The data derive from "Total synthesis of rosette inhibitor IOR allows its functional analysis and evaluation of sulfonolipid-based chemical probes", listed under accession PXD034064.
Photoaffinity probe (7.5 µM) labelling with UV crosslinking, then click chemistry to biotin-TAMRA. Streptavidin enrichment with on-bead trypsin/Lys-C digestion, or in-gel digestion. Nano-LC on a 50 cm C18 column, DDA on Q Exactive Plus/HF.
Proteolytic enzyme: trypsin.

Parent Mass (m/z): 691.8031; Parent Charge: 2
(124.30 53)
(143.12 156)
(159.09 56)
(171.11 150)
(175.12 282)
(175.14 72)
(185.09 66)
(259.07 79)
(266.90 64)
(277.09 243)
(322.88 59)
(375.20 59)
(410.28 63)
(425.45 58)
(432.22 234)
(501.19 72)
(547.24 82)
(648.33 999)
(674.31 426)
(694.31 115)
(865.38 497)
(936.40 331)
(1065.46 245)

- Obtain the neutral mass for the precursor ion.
  Result 1381.592 Da; calc: (m/z − 1.00728) × 2.

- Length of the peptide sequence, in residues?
  Residue count: 12.

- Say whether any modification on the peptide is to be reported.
  Yes. Modification(s): oxidation on M3.

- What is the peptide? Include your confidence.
  #1 GLM[+15.9949]EAGNFDQER 99%

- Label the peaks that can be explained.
  a2 143.12 | b2 171.11 | y1 175.12 | int M[+15.9949]E-18 259.07 | int M[+15.9949]E 277.09 | y3 432.22 | y4 547.24 | y5 694.31 | y7 865.38 | y8 936.40 | y9 1065.46

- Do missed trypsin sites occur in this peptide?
  Zero missed sites.

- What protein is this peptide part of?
  Alpha-actinin 4 (PTSG_03130, F2U4B5, Salpingoeca rosetta), residues 1722 to 1733.

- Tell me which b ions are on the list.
  b2.

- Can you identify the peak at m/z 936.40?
  Ion: y8. m/z: 936.40. Corresponds to the last 8 residues (AGNFDQER), charge 1+.